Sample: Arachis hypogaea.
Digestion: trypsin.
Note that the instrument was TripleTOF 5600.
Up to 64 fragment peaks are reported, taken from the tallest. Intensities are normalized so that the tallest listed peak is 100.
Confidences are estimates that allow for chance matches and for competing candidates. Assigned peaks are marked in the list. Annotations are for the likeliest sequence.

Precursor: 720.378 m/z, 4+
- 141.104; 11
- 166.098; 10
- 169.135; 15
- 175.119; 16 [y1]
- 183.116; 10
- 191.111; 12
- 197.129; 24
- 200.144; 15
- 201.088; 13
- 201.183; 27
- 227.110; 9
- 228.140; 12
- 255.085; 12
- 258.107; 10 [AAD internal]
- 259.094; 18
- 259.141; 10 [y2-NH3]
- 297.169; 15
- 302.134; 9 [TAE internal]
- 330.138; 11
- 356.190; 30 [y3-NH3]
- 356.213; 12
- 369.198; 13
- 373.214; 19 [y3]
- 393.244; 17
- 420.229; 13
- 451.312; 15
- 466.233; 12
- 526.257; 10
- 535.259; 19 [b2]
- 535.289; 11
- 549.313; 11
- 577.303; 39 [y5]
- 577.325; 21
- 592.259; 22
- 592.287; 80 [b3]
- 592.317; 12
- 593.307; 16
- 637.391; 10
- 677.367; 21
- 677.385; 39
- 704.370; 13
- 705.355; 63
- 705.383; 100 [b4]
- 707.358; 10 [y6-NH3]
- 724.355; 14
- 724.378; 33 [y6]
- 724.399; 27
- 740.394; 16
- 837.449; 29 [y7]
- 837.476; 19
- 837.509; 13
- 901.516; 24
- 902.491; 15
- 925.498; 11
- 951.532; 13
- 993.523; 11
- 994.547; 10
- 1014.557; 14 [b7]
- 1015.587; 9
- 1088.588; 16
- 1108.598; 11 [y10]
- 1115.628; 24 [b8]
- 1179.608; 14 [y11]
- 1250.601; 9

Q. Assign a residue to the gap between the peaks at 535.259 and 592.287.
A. The peaks are 57.028 apart, matching glycine (G) with residue mass 57.021.

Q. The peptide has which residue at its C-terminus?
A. The residue is arginine (R).

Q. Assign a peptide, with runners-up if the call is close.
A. [+304.2054]-DDGIPVITAEELAAADGVLFGFPTR 0.99